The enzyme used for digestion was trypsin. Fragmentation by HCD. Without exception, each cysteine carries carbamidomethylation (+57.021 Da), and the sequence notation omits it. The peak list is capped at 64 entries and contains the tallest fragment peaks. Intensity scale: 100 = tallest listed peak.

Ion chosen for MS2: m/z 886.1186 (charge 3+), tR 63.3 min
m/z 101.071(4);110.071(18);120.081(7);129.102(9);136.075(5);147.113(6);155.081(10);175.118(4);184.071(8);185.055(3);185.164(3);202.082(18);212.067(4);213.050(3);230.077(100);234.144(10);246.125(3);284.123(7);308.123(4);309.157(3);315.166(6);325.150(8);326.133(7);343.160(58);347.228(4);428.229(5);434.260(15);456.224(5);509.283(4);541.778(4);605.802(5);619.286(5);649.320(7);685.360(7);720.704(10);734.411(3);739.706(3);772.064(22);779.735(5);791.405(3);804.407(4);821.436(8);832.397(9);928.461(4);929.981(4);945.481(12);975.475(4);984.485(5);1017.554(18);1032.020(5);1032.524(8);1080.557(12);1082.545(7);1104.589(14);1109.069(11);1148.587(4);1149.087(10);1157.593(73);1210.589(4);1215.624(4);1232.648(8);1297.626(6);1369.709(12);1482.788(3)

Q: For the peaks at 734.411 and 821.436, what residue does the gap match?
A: The distance between the peaks is 87.025, which fits the residue mass of serine (S), 87.032.

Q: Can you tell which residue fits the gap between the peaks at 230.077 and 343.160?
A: The distance between the peaks is 113.083, which fits the residue mass of leucine or isoleucine (L/I), 113.084.

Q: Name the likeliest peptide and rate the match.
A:
  NDIPGPGFYNVIHQSPVSNSVSLSK [almost certain]

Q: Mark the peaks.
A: 147.113 is y1 +K, 234.144 is y2 +S, 347.228 is y3 +L, 434.260 is y4 +S, 734.411 is y7 +NSV, 821.436 is y8 +S, 1017.554 is y10 +PV, 509.283 is y10++, 1104.589 is y11 +S, 1232.648 is y12 +Q, 1369.709 is y13 +H, 685.360 is y13++, 1482.788 is y14 +I, 929.981 is y17++ +YNV, 1032.020 is y19++ +GF, 1080.557 is y20++ +P, 1109.069 is y21++ +G, 1157.593 is y22++ +P, 772.064 is y22+++, 230.077 is b2 +ND, 343.160 is b3 +I, 129.102 is y1-H2O, 804.407 is y8-NH3, 1215.624 is y12-NH3, 1148.587 is y22-H2O++, 1149.087 is y22-NH3++, 212.067 is b2-H2O, 213.050 is b2-NH3, 325.150 is b3-H2O, 326.133 is b3-NH3, 202.082 is a2, 315.166 is a3, 155.081 is int PG, 309.157 is int PGPG, 456.224 is int PGPGF, 619.286 is int PGPGFY, 101.071 is Q immonium, 110.071 is H immonium, 120.081 is F immonium, 136.075 is Y immonium, 1032.524 is y19++ M+1